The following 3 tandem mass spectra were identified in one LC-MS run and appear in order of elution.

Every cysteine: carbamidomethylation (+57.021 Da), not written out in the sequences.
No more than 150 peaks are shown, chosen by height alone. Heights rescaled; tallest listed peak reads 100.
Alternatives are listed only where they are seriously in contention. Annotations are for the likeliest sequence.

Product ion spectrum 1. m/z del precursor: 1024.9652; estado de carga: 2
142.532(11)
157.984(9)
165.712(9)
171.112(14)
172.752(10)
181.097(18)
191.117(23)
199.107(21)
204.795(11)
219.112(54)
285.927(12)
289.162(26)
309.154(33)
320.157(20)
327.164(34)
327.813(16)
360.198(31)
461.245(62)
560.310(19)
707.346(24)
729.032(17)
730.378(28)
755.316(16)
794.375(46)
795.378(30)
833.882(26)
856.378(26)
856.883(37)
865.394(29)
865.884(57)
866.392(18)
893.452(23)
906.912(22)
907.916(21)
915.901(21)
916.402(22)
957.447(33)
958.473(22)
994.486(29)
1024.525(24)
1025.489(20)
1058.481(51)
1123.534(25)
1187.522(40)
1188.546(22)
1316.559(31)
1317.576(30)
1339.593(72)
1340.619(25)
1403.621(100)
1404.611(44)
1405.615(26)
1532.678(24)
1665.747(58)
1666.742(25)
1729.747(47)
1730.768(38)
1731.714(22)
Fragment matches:
289.162  y2 +NR
360.198  y3 +A
461.245  y4 +T
560.310  y5 +V
707.346  y6 +M[+15.9949]
794.375  y7 +S
957.447  y8 +Y
1058.481  y9 +T
1187.522  y10 +E
1316.559  y11 +E
1403.621  y12 +S
1729.747  y15 +PTQ
865.394  y15²⁺
915.901  y16²⁺ +T
219.112  b2 +AF
320.157  b3 +T
730.378  y7-CH4SO
994.486  y9-CH4SO
1123.534  y10-CH4SO
856.378  y15-H2O²⁺
856.883  y15-NH3²⁺
906.912  y16-H2O²⁺
191.117  a2
171.112  internal TP-CO
181.097  internal TP-H2O
199.107  internal TP
309.154  internal PTQ-H2O
327.164  internal PTQ
795.378  y7 13C
916.402  y16²⁺ 13C
Possible peptides:
1) AFTPTQSEETYSM[+15.9949]VTANR | 99%
Chemical formula: C86H133N23O33S | Calculated mass: 2047.9157 Da | Matched intensity: 58% | Observed mass: 2047.916 Da

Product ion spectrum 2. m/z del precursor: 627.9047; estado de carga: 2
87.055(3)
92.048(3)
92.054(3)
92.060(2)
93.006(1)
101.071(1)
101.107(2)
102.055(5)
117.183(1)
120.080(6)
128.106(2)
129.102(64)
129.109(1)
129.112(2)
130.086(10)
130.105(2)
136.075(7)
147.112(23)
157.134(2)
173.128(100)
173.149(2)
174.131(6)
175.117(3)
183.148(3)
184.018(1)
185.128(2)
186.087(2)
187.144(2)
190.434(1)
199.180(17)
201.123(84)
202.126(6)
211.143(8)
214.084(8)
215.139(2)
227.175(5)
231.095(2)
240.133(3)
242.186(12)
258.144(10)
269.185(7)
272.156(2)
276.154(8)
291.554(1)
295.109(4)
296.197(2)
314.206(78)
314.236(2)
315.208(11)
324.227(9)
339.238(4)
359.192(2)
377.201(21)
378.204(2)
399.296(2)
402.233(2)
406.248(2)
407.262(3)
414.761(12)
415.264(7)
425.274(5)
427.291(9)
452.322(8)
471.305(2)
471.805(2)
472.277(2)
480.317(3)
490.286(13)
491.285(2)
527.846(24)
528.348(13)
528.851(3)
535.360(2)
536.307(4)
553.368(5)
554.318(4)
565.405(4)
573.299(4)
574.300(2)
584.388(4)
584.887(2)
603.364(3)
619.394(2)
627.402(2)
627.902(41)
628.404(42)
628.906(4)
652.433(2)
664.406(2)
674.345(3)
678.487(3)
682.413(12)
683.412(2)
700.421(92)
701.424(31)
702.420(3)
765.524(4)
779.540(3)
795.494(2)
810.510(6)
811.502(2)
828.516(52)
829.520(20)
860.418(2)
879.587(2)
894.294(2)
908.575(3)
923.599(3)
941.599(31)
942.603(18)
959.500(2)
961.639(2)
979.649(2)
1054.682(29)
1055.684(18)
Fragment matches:
147.112  y1 +K
276.154  y2 +E
377.201  y3 +T
490.286  y4 +I
603.364  y5 +I
700.421  y6 +P
828.516  y7 +K
414.761  y7²⁺
941.599  y8 +I
471.305  y8²⁺
1054.682  y9 +L
527.846  y9²⁺
584.388  y10²⁺ +I
201.123  b2 +SI
314.206  b3 +L
427.291  b4 +I
652.433  b6 +KP
765.524  b7 +I
979.649  b9 +IT
129.102  y1-H2O
130.086  y1-NH3
258.144  y2-H2O
359.192  y3-H2O
472.277  y4-H2O
682.413  y6-H2O
810.510  y7-H2O
406.248  y7-NH3²⁺
296.197  b3-H2O
961.639  b9-H2O
173.128  a2
399.296  a4
619.394  prec-NH3²⁺
627.902  prec²⁺
183.148  internal PI-CO
187.144  internal IT-CO
199.180  internal IL-CO
211.143  internal PI
215.139  internal IT
227.175  internal IL
231.095  internal TE
242.186  internal IK
324.227  internal PII
339.238  internal IKP
425.274  internal PIIT
452.322  internal LIKP
554.318  internal PIITE
101.107  Imm-K
102.055  Imm-E
174.131  a2 13C
202.126  b2 13C
315.208  b3 13C
378.204  y3 13C
415.264  y7²⁺ 13C
471.805  y8²⁺ 13C
491.285  y4 13C
528.348  y9²⁺ 13C
528.851  y9²⁺ 13C2
584.887  y10²⁺ 13C
628.404  prec²⁺ 13C
628.906  prec²⁺ 13C2
683.412  y6-H2O 13C
701.424  y6 13C
829.520  y7 13C
942.603  y8 13C
1055.684  y9 13C
Possible peptides:
1) SILIKPIITEK | 99%
Chemical formula: C59H107N13O16 | Calculated mass: 1253.7959 Da | Matched intensity: 88% | Observed mass: 1253.795 Da

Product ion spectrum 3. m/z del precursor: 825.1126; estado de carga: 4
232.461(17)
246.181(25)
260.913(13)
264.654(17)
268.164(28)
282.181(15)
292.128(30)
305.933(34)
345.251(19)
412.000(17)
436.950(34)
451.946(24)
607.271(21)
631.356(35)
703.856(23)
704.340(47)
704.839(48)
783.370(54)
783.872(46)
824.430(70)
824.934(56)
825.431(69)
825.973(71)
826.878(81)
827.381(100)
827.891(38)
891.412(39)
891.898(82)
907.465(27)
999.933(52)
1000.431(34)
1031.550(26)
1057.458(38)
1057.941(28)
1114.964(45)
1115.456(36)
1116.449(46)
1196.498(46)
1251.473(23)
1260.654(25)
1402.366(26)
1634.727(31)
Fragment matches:
246.181  y2 +VK
345.251  y3 +V
783.370  y14²⁺
826.878  y15²⁺ +S
891.412  y16²⁺ +E
999.933  y18²⁺ +GC
1057.458  y19²⁺ +D
1114.964  y20²⁺ +D
1196.498  y21²⁺ +Y
1634.727  y15-H2O
268.164  b3-H2O
783.872  y14²⁺ 13C
827.381  y15²⁺ 13C
1000.431  y18²⁺ 13C
1115.456  y20²⁺ 13C
Possible peptides:
1) VSVLDTYQYDDGCESCGNDSFSREPAVVK | 90%
Chemical formula: C138H209N37O53S2 | Calculated mass: 3296.4238 Da | Matched intensity: 41% | Observed mass: 3296.421 Da

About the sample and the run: Seawater sequentially filtered (10, 3, 0.2 µm); 0.2 µm filter proteins extracted, TCA precipitated, SDS-PAGE separated into 20 gel slices, in-gel trypsin digestion; label-free LC-MS/MS on Q Exactive. Experimental condition: organism: bacterioplankton community (unclassified bacteria); material: seawater, 0.2-3 µm filter fraction (free-living bacteria); setting: coastal North Sea, 1 m depth, spring phytoplankton bloom; time: sampling day 7; time of day: 9 pm (late); fraction: gel slice 19. Digested with trypsin. Spectra were acquired by HCD fragmentation; the instrument was Q Exactive.